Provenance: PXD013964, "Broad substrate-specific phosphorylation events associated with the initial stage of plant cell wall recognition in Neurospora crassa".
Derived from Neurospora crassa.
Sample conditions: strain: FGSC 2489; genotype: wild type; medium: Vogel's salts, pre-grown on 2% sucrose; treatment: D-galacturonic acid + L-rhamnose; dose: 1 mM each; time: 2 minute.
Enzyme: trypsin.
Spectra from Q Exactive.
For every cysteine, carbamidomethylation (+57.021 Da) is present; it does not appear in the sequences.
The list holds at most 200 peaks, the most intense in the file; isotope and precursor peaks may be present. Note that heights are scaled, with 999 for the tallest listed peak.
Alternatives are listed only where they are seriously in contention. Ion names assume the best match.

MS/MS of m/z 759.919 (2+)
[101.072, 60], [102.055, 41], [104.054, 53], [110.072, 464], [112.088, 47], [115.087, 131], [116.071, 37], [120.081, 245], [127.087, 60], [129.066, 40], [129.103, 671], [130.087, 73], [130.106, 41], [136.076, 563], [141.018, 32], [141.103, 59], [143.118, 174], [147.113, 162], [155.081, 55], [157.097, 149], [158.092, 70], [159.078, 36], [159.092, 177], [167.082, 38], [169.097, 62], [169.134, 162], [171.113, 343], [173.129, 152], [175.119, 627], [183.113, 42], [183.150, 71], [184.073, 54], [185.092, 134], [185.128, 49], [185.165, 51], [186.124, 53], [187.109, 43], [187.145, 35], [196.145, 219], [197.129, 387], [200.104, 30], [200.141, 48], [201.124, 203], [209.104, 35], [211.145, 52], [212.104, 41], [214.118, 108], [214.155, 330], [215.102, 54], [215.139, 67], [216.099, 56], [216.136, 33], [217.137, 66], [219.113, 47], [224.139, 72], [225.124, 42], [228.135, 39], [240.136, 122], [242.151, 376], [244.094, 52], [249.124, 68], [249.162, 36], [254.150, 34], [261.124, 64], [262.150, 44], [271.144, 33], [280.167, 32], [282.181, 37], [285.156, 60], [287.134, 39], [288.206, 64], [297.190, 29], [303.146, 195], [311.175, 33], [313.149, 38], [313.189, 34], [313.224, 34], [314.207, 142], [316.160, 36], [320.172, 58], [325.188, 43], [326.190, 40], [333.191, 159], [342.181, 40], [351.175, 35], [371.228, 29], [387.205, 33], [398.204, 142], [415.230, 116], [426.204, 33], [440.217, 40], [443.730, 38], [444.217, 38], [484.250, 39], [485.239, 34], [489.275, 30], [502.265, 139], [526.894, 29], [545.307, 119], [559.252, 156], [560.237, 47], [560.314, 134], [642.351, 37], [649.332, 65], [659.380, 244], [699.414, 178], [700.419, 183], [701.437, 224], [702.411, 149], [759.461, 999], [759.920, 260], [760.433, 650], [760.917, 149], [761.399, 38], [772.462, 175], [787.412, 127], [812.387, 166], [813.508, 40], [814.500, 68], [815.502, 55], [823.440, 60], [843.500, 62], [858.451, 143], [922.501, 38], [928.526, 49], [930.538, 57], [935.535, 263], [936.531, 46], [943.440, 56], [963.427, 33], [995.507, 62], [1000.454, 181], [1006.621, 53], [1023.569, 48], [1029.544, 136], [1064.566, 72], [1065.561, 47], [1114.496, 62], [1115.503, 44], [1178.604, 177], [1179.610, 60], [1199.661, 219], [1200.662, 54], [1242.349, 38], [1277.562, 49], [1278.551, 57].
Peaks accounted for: 175.119 (y1 +R) | 333.191 (y3 +GT) | 560.314 (y5 +VQ) | 659.380 (y6 +V) | 772.462 (y7 +L) | 935.535 (y8 +Y) | 1064.566 (y9 +E) | 1178.604 (y10 +N) | 171.113 (b2 +GL) | 242.151 (b3 +A) | 158.092 (y1-NH3) | 316.160 (y3-NH3) | 444.217 (y4-NH3) | 642.351 (y6-NH3) | 224.139 (b3-H2O) | 143.118 (a2) | 214.155 (a3) | 759.920 (p 2+) | 285.156 (internal AVN) | 287.134 (internal QGT) | 101.072 (immonium Q) | 102.055 (immonium E) | 112.088 (immonium R-NH3) | 136.076 (immonium Y) | 936.531 (y8 isotope) | 1065.561 (y9 isotope) | 1179.610 (y10 isotope)
Proposed sequence: GLAVNEYLVVQGTR [99%]
Share of listed intensity explained: 28%
Backbone bonds with an ion: 10 of 13
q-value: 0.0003
Protein match: NADH:ubiquinone reductase (non-electrogenic) (nde-2, Q7S2Y9)
Protein's organism: Neurospora crassa